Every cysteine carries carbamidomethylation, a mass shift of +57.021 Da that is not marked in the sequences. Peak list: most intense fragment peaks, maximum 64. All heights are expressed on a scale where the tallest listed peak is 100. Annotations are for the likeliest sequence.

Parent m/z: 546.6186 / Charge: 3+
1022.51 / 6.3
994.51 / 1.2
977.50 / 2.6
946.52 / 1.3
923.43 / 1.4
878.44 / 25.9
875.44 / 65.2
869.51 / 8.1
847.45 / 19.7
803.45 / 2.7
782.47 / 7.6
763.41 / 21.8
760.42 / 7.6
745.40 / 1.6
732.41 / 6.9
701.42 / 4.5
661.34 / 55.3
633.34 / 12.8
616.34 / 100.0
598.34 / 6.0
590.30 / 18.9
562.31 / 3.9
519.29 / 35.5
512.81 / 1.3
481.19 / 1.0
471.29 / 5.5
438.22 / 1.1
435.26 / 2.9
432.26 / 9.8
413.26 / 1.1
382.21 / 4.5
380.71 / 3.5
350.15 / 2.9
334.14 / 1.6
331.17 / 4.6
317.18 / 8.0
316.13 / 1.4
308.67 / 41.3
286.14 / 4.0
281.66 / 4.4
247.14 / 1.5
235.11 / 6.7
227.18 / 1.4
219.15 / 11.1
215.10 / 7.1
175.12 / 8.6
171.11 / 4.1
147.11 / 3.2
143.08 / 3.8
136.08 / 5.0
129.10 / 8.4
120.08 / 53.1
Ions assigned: 175.12 = y1 +R; 432.26 = y4 +GSL; 519.29 = y5 +S; 616.34 = y6 +P; 308.67 = y6++; 763.41 = y7 +F; 382.21 = y7++; 878.44 = y8 +D; 977.50 = y9 +V; 590.30 = b6; 661.34 = b7 +A; 331.17 = b7++; 760.42 = b8 +V; 380.71 = b8++; 875.44 = b9 +D; 438.22 = b9++; 1022.51 = b10 +F; 745.40 = y7-H2O; 562.31 = a6; 633.34 = a7; 732.41 = a8; 994.51 = a10; 143.08 = int AA; 171.11 = int AV; 215.10 = int VD; 286.14 = int AVD; 120.08 = imm F
Top candidate: GRGTFAAVDFPSGSLR, 99%
Modified residues: none
Calculated monoisotopic mass: 1636.8322 Da
Precursor error: +1.1 ppm
Matched intensity: 81%
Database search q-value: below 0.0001
Order not shown by the fragments: G1-A6, G13-L15

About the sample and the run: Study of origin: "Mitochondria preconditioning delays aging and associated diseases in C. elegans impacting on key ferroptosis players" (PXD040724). The sample analysed here came from Caenorhabditis elegans. Cleavage enzyme: trypsin. The measurements were made on Q Exactive.